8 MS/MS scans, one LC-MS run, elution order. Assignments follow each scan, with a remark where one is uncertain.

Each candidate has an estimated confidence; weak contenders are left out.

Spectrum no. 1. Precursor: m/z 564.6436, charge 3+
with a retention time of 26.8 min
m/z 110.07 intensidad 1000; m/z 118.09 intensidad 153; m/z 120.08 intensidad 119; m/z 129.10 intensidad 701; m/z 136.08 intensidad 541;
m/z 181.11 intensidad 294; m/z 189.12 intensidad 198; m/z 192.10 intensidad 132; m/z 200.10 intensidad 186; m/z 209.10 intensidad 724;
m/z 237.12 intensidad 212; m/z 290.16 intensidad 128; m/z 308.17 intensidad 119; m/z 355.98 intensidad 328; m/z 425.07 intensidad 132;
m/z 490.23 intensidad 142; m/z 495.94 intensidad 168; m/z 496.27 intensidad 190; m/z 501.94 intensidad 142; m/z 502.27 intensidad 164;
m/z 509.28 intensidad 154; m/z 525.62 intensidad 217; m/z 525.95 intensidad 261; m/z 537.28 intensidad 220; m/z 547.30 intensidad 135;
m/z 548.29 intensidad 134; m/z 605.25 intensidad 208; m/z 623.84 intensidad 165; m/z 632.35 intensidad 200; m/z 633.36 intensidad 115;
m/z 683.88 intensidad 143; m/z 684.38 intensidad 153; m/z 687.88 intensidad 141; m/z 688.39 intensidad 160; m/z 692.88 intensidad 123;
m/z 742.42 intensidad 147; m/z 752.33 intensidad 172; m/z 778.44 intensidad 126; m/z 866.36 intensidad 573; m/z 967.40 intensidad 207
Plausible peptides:
  HAVTQLANRTPGKEAV 99%
Monoisotopic mass: 1690.9115 Da
Share of listed intensity explained: 45%
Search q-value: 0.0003
Protein: T-complex protein 1 subunit beta (CCT2, P78371)
Residues: 419-434
Neutral mass: 1690.909 Da
Explained peaks:
m/z 110.07 intensidad 1000 "immonium H"; m/z 118.09 intensidad 153 "y1"; m/z 120.08 intensidad 119 "?"; m/z 129.10 intensidad 701 "?"; m/z 136.08 intensidad 541 "?";
m/z 181.11 intensidad 294 "a2"; m/z 189.12 intensidad 198 "y2"; m/z 192.10 intensidad 132 "?"; m/z 200.10 intensidad 186 "?"; m/z 209.10 intensidad 724 "b2";
m/z 237.12 intensidad 212 "?"; m/z 290.16 intensidad 128 "b3-H2O"; m/z 308.17 intensidad 119 "b3"; m/z 355.98 intensidad 328 "?"; m/z 425.07 intensidad 132 "?";
m/z 490.23 intensidad 142 "?"; m/z 495.94 intensidad 168 "?"; m/z 496.27 intensidad 190 "b9²⁺"; m/z 501.94 intensidad 142 "?"; m/z 502.27 intensidad 164 "?";
m/z 509.28 intensidad 154 "?"; m/z 525.62 intensidad 217 "?"; m/z 525.95 intensidad 261 "?"; m/z 537.28 intensidad 220 "b5"; m/z 547.30 intensidad 135 "?";
m/z 548.29 intensidad 134 "?"; m/z 605.25 intensidad 208 "?"; m/z 623.84 intensidad 165 "b12²⁺"; m/z 632.35 intensidad 200 "b6-H2O"; m/z 633.36 intensidad 115 "?";
m/z 683.88 intensidad 143 "y13-H2O²⁺"; m/z 684.38 intensidad 153 "y13-H2O²⁺ iso1"; m/z 687.88 intensidad 141 "b13²⁺"; m/z 688.39 intensidad 160 "b13²⁺ iso1"; m/z 692.88 intensidad 123 "y13²⁺";
m/z 742.42 intensidad 147 "y14²⁺"; m/z 752.33 intensidad 172 "?"; m/z 778.44 intensidad 126 "?"; m/z 866.36 intensidad 573 "?"; m/z 967.40 intensidad 207 "?"

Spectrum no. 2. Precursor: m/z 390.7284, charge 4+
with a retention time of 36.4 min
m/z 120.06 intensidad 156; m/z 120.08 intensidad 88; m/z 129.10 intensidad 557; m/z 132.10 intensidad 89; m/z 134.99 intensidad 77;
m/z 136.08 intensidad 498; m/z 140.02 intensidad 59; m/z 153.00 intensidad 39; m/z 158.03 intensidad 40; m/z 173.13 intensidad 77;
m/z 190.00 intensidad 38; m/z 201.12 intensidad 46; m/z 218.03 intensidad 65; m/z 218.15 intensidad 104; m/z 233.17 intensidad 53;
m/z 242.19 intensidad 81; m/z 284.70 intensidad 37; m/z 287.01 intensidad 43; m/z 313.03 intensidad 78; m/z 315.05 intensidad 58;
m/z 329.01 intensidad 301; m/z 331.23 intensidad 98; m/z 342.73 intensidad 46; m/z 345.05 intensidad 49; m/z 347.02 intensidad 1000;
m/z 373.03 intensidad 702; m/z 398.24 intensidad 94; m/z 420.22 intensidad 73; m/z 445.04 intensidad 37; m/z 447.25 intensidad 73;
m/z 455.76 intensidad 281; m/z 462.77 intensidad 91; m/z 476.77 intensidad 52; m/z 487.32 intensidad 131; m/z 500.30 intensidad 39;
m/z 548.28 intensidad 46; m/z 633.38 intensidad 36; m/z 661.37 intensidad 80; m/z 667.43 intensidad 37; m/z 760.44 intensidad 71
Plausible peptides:
  PKRTIAQDYGVLKA 90%
Monoisotopic mass: 1558.8831 Da
Share of listed intensity explained: 23%
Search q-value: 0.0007
Protein: Peroxiredoxin-1 (PRDX1, Q06830)
Residues: 108-121
Neutral mass: 1558.884 Da
Explained peaks:
m/z 120.06 intensidad 156 "?"; m/z 120.08 intensidad 88 "?"; m/z 129.10 intensidad 557 "?"; m/z 132.10 intensidad 89 "?"; m/z 134.99 intensidad 77 "?";
m/z 136.08 intensidad 498 "immonium Y"; m/z 140.02 intensidad 59 "?"; m/z 153.00 intensidad 39 "?"; m/z 158.03 intensidad 40 "?"; m/z 173.13 intensidad 77 "?";
m/z 190.00 intensidad 38 "?"; m/z 201.12 intensidad 46 "y2-NH3"; m/z 218.03 intensidad 65 "?"; m/z 218.15 intensidad 104 "y2"; m/z 233.17 intensidad 53 "?";
m/z 242.19 intensidad 81 "?"; m/z 284.70 intensidad 37 "?"; m/z 287.01 intensidad 43 "?"; m/z 313.03 intensidad 78 "?"; m/z 315.05 intensidad 58 "?";
m/z 329.01 intensidad 301 "?"; m/z 331.23 intensidad 98 "y3"; m/z 342.73 intensidad 46 "?"; m/z 345.05 intensidad 49 "?"; m/z 347.02 intensidad 1000 "?";
m/z 373.03 intensidad 702 "?"; m/z 398.24 intensidad 94 "b7²⁺"; m/z 420.22 intensidad 73 "?"; m/z 445.04 intensidad 37 "?"; m/z 447.25 intensidad 73 "?";
m/z 455.76 intensidad 281 "b8²⁺"; m/z 462.77 intensidad 91 "?"; m/z 476.77 intensidad 52 "?"; m/z 487.32 intensidad 131 "y5"; m/z 500.30 intensidad 39 "?";
m/z 548.28 intensidad 46 "?"; m/z 633.38 intensidad 36 "?"; m/z 661.37 intensidad 80 "?"; m/z 667.43 intensidad 37 "b6"; m/z 760.44 intensidad 71 "?"

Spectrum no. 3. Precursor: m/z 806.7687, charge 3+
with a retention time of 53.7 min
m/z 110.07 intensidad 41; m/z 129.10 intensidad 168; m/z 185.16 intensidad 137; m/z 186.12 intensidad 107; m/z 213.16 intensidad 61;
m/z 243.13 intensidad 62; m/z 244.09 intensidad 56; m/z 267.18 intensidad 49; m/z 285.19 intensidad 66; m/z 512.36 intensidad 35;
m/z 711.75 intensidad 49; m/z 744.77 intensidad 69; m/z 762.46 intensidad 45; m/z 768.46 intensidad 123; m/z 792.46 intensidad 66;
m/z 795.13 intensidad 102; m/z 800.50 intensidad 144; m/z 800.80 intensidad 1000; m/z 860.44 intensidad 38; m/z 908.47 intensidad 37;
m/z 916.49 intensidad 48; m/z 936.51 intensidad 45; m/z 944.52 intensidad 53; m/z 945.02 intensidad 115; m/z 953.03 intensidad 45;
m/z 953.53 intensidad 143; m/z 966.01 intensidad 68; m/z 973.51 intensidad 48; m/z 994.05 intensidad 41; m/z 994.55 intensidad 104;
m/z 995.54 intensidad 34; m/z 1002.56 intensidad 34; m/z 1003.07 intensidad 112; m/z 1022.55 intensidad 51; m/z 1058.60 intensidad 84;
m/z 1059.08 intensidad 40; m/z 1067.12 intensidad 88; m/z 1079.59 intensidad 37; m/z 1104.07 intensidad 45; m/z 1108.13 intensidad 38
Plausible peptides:
  IVGWYHTGPKLHKNDIAINEL 60%
Neutral mass: 2417.284 Da
Explained peaks:
m/z 110.07 intensidad 41 "immonium H"; m/z 129.10 intensidad 168 "?"; m/z 185.16 intensidad 137 "a2"; m/z 186.12 intensidad 107 "?"; m/z 213.16 intensidad 61 "b2";
m/z 243.13 intensidad 62 "y2-H2O"; m/z 244.09 intensidad 56 "?"; m/z 267.18 intensidad 49 "?"; m/z 285.19 intensidad 66 "?"; m/z 512.36 intensidad 35 "?";
m/z 711.75 intensidad 49 "?"; m/z 744.77 intensidad 69 "?"; m/z 762.46 intensidad 45 "?"; m/z 768.46 intensidad 123 "?"; m/z 792.46 intensidad 66 "?";
m/z 795.13 intensidad 102 "?"; m/z 800.50 intensidad 144 "?"; m/z 800.80 intensidad 1000 "?"; m/z 860.44 intensidad 38 "?"; m/z 908.47 intensidad 37 "?";
m/z 916.49 intensidad 48 "?"; m/z 936.51 intensidad 45 "?"; m/z 944.52 intensidad 53 "?"; m/z 945.02 intensidad 115 "?"; m/z 953.03 intensidad 45 "?";
m/z 953.53 intensidad 143 "?"; m/z 966.01 intensidad 68 "b17²⁺"; m/z 973.51 intensidad 48 "y17-NH3²⁺"; m/z 994.05 intensidad 41 "?"; m/z 994.55 intensidad 104 "?";
m/z 995.54 intensidad 34 "?"; m/z 1002.56 intensidad 34 "?"; m/z 1003.07 intensidad 112 "?"; m/z 1022.55 intensidad 51 "b18²⁺"; m/z 1058.60 intensidad 84 "?";
m/z 1059.08 intensidad 40 "?"; m/z 1067.12 intensidad 88 "?"; m/z 1079.59 intensidad 37 "b19²⁺"; m/z 1104.07 intensidad 45 "?"; m/z 1108.13 intensidad 38 "?"

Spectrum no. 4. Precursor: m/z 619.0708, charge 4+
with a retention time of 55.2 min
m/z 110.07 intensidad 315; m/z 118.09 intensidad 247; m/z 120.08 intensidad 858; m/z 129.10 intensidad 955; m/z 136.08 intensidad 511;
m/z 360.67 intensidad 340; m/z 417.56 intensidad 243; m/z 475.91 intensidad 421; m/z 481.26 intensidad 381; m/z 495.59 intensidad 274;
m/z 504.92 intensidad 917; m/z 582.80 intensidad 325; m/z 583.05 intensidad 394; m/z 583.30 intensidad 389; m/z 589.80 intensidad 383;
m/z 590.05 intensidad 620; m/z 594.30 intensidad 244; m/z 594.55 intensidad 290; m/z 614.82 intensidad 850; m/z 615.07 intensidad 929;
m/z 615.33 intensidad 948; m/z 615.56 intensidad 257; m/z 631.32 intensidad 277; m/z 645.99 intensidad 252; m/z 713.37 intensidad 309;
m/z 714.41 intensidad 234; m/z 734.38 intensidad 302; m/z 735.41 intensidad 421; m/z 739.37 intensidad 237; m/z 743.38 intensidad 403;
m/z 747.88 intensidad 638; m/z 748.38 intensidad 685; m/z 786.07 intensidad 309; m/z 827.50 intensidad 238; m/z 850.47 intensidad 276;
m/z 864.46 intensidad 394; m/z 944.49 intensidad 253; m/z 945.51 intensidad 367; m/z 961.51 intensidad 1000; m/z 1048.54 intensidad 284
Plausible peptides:
  [Acetyl]-SRRYDSRTTIFSPEGRLYQV 90%
Monoisotopic mass: 2472.2510 Da
Share of listed intensity explained: 60%
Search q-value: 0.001
Protein: Proteasome subunit alpha type-4 (PSMA4, P25789)
Residues: 2-21
Neutral mass: 2472.254 Da
Explained peaks:
m/z 110.07 intensidad 315 "?"; m/z 118.09 intensidad 247 "y1"; m/z 120.08 intensidad 858 "immonium F"; m/z 129.10 intensidad 955 "?"; m/z 136.08 intensidad 511 "immonium Y";
m/z 360.67 intensidad 340 "b5²⁺"; m/z 417.56 intensidad 243 "?"; m/z 475.91 intensidad 421 "b11³⁺"; m/z 481.26 intensidad 381 "y8²⁺"; m/z 495.59 intensidad 274 "?";
m/z 504.92 intensidad 917 "b12³⁺"; m/z 582.80 intensidad 325 "?"; m/z 583.05 intensidad 394 "?"; m/z 583.30 intensidad 389 "?"; m/z 589.80 intensidad 383 "y10-NH3²⁺";
m/z 590.05 intensidad 620 "?"; m/z 594.30 intensidad 244 "?"; m/z 594.55 intensidad 290 "?"; m/z 614.82 intensidad 850 "precursor-NH3⁴⁺"; m/z 615.07 intensidad 929 "precursor-NH3⁴⁺ iso1";
m/z 615.33 intensidad 948 "?"; m/z 615.56 intensidad 257 "?"; m/z 631.32 intensidad 277 "b10-NH3²⁺"; m/z 645.99 intensidad 252 "?"; m/z 713.37 intensidad 309 "b11²⁺";
m/z 714.41 intensidad 234 "?"; m/z 734.38 intensidad 302 "?"; m/z 735.41 intensidad 421 "y6"; m/z 739.37 intensidad 237 "?"; m/z 743.38 intensidad 403 "b18³⁺";
m/z 747.88 intensidad 638 "b12-H2O²⁺"; m/z 748.38 intensidad 685 "b12-NH3²⁺"; m/z 786.07 intensidad 309 "b19³⁺"; m/z 827.50 intensidad 238 "?"; m/z 850.47 intensidad 276 "?";
m/z 864.46 intensidad 394 "y7"; m/z 944.49 intensidad 253 "y8-NH3"; m/z 945.51 intensidad 367 "?"; m/z 961.51 intensidad 1000 "y8"; m/z 1048.54 intensidad 284 "y9"

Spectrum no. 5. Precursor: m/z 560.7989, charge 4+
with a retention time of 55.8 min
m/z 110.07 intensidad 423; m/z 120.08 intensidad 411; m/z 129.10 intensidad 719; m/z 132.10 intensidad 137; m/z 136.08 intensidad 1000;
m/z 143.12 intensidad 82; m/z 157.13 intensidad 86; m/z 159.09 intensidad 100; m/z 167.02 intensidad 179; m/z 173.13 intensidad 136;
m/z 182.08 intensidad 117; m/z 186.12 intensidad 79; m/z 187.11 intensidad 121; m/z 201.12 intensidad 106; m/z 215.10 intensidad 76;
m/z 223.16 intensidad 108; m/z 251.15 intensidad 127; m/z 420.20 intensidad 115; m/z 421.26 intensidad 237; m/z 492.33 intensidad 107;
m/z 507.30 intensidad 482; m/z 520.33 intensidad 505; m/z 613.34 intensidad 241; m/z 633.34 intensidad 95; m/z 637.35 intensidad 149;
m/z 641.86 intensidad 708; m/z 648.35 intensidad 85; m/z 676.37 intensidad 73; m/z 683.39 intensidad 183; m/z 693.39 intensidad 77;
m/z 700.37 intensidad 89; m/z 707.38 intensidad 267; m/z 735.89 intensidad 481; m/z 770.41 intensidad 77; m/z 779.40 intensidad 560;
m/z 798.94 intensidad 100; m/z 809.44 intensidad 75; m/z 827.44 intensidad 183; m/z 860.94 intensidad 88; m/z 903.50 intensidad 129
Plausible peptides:
  HIGLVYSGMGPDYRVLVHRA 90%
Monoisotopic mass: 2239.1684 Da
Share of listed intensity explained: 64%
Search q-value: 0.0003
Protein: Proteasome subunit alpha type-2 (PSMA2, P25787)
Residues: 71-90
Neutral mass: 2239.166 Da
Explained peaks:
m/z 110.07 intensidad 423 "immonium H"; m/z 120.08 intensidad 411 "?"; m/z 129.10 intensidad 719 "?"; m/z 132.10 intensidad 137 "?"; m/z 136.08 intensidad 1000 "immonium Y";
m/z 143.12 intensidad 82 "?"; m/z 157.13 intensidad 86 "?"; m/z 159.09 intensidad 100 "?"; m/z 167.02 intensidad 179 "?"; m/z 173.13 intensidad 136 "?";
m/z 182.08 intensidad 117 "?"; m/z 186.12 intensidad 79 "?"; m/z 187.11 intensidad 121 "?"; m/z 201.12 intensidad 106 "?"; m/z 215.10 intensidad 76 "?";
m/z 223.16 intensidad 108 "a2"; m/z 251.15 intensidad 127 "b2"; m/z 420.20 intensidad 115 "?"; m/z 421.26 intensidad 237 "b4"; m/z 492.33 intensidad 107 "a5";
m/z 507.30 intensidad 482 "y8²⁺"; m/z 520.33 intensidad 505 "b5"; m/z 613.34 intensidad 241 "y10²⁺"; m/z 633.34 intensidad 95 "y11-NH3²⁺"; m/z 637.35 intensidad 149 "?";
m/z 641.86 intensidad 708 "y11²⁺"; m/z 648.35 intensidad 85 "?"; m/z 676.37 intensidad 73 "?"; m/z 683.39 intensidad 183 "b6"; m/z 693.39 intensidad 77 "?";
m/z 700.37 intensidad 89 "?"; m/z 707.38 intensidad 267 "y12²⁺"; m/z 735.89 intensidad 481 "y13²⁺"; m/z 770.41 intensidad 77 "?"; m/z 779.40 intensidad 560 "y14²⁺";
m/z 798.94 intensidad 100 "?"; m/z 809.44 intensidad 75 "b8-H2O"; m/z 827.44 intensidad 183 "b8"; m/z 860.94 intensidad 88 "y15²⁺"; m/z 903.50 intensidad 129 "?"

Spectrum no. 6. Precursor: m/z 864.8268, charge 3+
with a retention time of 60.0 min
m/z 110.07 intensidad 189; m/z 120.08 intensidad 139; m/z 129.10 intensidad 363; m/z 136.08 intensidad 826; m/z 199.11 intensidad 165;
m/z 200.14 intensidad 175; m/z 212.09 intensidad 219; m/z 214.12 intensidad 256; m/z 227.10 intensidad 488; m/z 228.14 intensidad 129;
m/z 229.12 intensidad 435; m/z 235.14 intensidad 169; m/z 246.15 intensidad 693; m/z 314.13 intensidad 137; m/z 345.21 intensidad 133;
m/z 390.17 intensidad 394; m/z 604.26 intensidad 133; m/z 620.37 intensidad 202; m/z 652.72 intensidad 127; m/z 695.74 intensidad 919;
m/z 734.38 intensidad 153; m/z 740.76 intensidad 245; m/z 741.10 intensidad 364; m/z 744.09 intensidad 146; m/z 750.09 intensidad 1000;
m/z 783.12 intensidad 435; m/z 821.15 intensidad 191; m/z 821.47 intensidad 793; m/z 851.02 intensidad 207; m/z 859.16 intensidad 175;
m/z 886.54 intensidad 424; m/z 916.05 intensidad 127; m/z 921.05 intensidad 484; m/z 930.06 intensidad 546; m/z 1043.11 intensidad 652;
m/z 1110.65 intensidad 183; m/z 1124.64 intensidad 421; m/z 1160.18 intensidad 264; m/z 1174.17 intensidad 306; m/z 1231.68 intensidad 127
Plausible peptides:
  YVGRLSARPKLKAFLASPEYVNL 90%
Monoisotopic mass: 2591.4588 Da
Share of listed intensity explained: 55%
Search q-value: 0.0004
Protein: Glutathione S-transferase P (GSTP1, P09211)
Residues: 180-202
Neutral mass: 2591.459 Da
Explained peaks:
m/z 110.07 intensidad 189 "?"; m/z 120.08 intensidad 139 "immonium F"; m/z 129.10 intensidad 363 "?"; m/z 136.08 intensidad 826 "immonium Y"; m/z 199.11 intensidad 165 "internal-PE-CO";
m/z 200.14 intensidad 175 "internal-KA"; m/z 212.09 intensidad 219 "?"; m/z 214.12 intensidad 256 "internal-VN"; m/z 227.10 intensidad 488 "internal-PE"; m/z 228.14 intensidad 129 "y2-H2O";
m/z 229.12 intensidad 435 "y2-NH3"; m/z 235.14 intensidad 169 "a2"; m/z 246.15 intensidad 693 "y2"; m/z 314.13 intensidad 137 "internal-SPE"; m/z 345.21 intensidad 133 "y3";
m/z 390.17 intensidad 394 "internal-PEY"; m/z 604.26 intensidad 133 "?"; m/z 620.37 intensidad 202 "?"; m/z 652.72 intensidad 127 "?"; m/z 695.74 intensidad 919 "?";
m/z 734.38 intensidad 153 "y6"; m/z 740.76 intensidad 245 "?"; m/z 741.10 intensidad 364 "?"; m/z 744.09 intensidad 146 "?"; m/z 750.09 intensidad 1000 "?";
m/z 783.12 intensidad 435 "?"; m/z 821.15 intensidad 191 "?"; m/z 821.47 intensidad 793 "?"; m/z 851.02 intensidad 207 "b15²⁺"; m/z 859.16 intensidad 175 "precursor-NH3³⁺";
m/z 886.54 intensidad 424 "b16²⁺"; m/z 916.05 intensidad 127 "?"; m/z 921.05 intensidad 484 "b17-H2O²⁺"; m/z 930.06 intensidad 546 "b17²⁺"; m/z 1043.11 intensidad 652 "b19²⁺";
m/z 1110.65 intensidad 183 "?"; m/z 1124.64 intensidad 421 "b20²⁺"; m/z 1160.18 intensidad 264 "?"; m/z 1174.17 intensidad 306 "b21²⁺"; m/z 1231.68 intensidad 127 "?"

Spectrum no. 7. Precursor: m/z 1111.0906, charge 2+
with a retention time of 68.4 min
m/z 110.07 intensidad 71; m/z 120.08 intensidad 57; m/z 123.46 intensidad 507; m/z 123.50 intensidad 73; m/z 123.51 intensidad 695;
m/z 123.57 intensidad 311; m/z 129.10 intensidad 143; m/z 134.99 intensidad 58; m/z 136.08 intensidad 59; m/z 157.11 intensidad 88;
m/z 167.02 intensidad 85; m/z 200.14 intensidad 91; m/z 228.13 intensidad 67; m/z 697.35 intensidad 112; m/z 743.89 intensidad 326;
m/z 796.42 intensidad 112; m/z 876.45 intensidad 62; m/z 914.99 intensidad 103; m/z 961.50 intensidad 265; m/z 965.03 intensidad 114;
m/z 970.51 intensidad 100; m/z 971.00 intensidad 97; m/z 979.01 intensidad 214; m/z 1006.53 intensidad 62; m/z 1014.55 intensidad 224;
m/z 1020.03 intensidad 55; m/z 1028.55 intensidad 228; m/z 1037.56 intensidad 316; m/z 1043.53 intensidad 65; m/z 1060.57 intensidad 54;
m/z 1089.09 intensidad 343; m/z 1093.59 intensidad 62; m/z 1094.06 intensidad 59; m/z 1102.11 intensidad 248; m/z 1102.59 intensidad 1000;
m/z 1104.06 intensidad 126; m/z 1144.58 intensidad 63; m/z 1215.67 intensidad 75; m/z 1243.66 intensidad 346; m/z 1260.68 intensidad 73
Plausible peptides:
  RGSQQYRALTVPELTQQVF 90%
Monoisotopic mass: 2220.1651 Da
Share of listed intensity explained: 31%
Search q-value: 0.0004
Protein: Tubulin beta chain (TUBB, P07437)
Residues: 276-294
Neutral mass: 2220.167 Da
Explained peaks:
m/z 110.07 intensidad 71 "?"; m/z 120.08 intensidad 57 "immonium F"; m/z 123.46 intensidad 507 "?"; m/z 123.50 intensidad 73 "?"; m/z 123.51 intensidad 695 "?";
m/z 123.57 intensidad 311 "?"; m/z 129.10 intensidad 143 "?"; m/z 134.99 intensidad 58 "?"; m/z 136.08 intensidad 59 "immonium Y"; m/z 157.11 intensidad 88 "?";
m/z 167.02 intensidad 85 "?"; m/z 200.14 intensidad 91 "internal-QV-CO"; m/z 228.13 intensidad 67 "internal-QV"; m/z 697.35 intensidad 112 "internal-PELTQQ"; m/z 743.89 intensidad 326 "b13²⁺";
m/z 796.42 intensidad 112 "?"; m/z 876.45 intensidad 62 "b7"; m/z 914.99 intensidad 103 "b16²⁺"; m/z 961.50 intensidad 265 "y8"; m/z 965.03 intensidad 114 "?";
m/z 970.51 intensidad 100 "?"; m/z 971.00 intensidad 97 "?"; m/z 979.01 intensidad 214 "b17²⁺"; m/z 1006.53 intensidad 62 "?"; m/z 1014.55 intensidad 224 "?";
m/z 1020.03 intensidad 55 "b18-NH3²⁺"; m/z 1028.55 intensidad 228 "b18²⁺"; m/z 1037.56 intensidad 316 "?"; m/z 1043.53 intensidad 65 "b9-NH3"; m/z 1060.57 intensidad 54 "b9";
m/z 1089.09 intensidad 343 "?"; m/z 1093.59 intensidad 62 "?"; m/z 1094.06 intensidad 59 "?"; m/z 1102.11 intensidad 248 "?"; m/z 1102.59 intensidad 1000 "?";
m/z 1104.06 intensidad 126 "?"; m/z 1144.58 intensidad 63 "b10-NH3"; m/z 1215.67 intensidad 75 "?"; m/z 1243.66 intensidad 346 "b11-NH3"; m/z 1260.68 intensidad 73 "b11"

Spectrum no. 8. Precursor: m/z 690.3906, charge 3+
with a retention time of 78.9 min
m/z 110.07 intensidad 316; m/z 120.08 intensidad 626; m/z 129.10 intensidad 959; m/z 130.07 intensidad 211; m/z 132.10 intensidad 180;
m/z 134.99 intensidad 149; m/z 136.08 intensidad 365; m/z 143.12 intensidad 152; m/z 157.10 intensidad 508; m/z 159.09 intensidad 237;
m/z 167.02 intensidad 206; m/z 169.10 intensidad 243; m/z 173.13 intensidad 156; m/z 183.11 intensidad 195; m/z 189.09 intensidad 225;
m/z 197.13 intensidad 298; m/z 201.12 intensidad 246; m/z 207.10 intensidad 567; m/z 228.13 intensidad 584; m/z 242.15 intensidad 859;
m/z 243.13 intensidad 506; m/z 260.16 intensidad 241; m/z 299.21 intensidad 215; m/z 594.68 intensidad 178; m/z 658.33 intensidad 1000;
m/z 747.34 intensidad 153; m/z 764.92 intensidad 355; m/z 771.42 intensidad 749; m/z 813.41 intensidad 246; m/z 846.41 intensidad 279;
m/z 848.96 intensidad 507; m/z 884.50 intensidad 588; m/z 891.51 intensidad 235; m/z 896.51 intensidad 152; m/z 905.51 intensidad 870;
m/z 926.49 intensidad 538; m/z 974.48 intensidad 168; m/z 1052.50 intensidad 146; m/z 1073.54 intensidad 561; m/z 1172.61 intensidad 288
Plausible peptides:
  GRICLDILKDKWSPALQI 90%
Monoisotopic mass: 2068.1503 Da
Share of listed intensity explained: 41%
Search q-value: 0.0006
Protein: Ubiquitin-conjugating enzyme E2 N (UBE2N, P61088)
Residues: 84-101
Neutral mass: 2068.150 Da
Explained peaks:
m/z 110.07 intensidad 316 "?"; m/z 120.08 intensidad 626 "?"; m/z 129.10 intensidad 959 "?"; m/z 130.07 intensidad 211 "?"; m/z 132.10 intensidad 180 "y1";
m/z 134.99 intensidad 149 "?"; m/z 136.08 intensidad 365 "?"; m/z 143.12 intensidad 152 "?"; m/z 157.10 intensidad 508 "?"; m/z 159.09 intensidad 237 "immonium W";
m/z 167.02 intensidad 206 "?"; m/z 169.10 intensidad 243 "?"; m/z 173.13 intensidad 156 "?"; m/z 183.11 intensidad 195 "?"; m/z 189.09 intensidad 225 "?";
m/z 197.13 intensidad 298 "?"; m/z 201.12 intensidad 246 "?"; m/z 207.10 intensidad 567 "?"; m/z 228.13 intensidad 584 "?"; m/z 242.15 intensidad 859 "y2-H2O";
m/z 243.13 intensidad 506 "y2-NH3"; m/z 260.16 intensidad 241 "y2"; m/z 299.21 intensidad 215 "?"; m/z 594.68 intensidad 178 "?"; m/z 658.33 intensidad 1000 "b6";
m/z 747.34 intensidad 153 "?"; m/z 764.92 intensidad 355 "b13²⁺"; m/z 771.42 intensidad 749 "b7"; m/z 813.41 intensidad 246 "?"; m/z 846.41 intensidad 279 "?";
m/z 848.96 intensidad 507 "b15²⁺"; m/z 884.50 intensidad 588 "b8"; m/z 891.51 intensidad 235 "?"; m/z 896.51 intensidad 152 "b16-H2O²⁺"; m/z 905.51 intensidad 870 "b16²⁺";
m/z 926.49 intensidad 538 "?"; m/z 974.48 intensidad 168 "?"; m/z 1052.50 intensidad 146 "?"; m/z 1073.54 intensidad 561 "?"; m/z 1172.61 intensidad 288 "?"

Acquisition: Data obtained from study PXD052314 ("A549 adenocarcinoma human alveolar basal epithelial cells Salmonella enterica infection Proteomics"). The study's record names Escherichia coli and Homo sapiens. A549 cells infected with Salmonella enterica; MAPP proteasome-peptide isolation, proteasome pull-down and whole-cell extract; trypsin digestion for shotgun; label-free LC-MS/MS on Orbitrap Exploris 480. Digestion: none; peptides measured without protease treatment. Mass spectrometer Orbitrap Exploris 480, fragmentation HCD.